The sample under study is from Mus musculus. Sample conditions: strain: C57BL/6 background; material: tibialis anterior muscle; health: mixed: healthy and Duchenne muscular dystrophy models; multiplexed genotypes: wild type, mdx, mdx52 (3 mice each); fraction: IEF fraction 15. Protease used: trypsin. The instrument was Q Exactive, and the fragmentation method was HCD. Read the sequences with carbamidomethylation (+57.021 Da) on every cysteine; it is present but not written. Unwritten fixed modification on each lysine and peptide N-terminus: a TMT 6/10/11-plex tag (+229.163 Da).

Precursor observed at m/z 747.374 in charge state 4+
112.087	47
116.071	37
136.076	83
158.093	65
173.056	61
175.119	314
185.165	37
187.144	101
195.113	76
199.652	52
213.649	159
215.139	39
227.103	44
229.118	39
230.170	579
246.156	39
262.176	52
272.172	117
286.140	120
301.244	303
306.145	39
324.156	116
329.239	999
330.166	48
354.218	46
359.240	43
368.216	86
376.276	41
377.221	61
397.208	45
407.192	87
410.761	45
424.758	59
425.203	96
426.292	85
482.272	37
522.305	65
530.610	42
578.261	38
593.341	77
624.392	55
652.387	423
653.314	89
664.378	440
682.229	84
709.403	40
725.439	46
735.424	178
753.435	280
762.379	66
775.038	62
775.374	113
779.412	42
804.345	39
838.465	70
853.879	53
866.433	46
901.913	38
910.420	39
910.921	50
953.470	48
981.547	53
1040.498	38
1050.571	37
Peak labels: none made
ID: unidentified
Observed mass: 2985.467 Da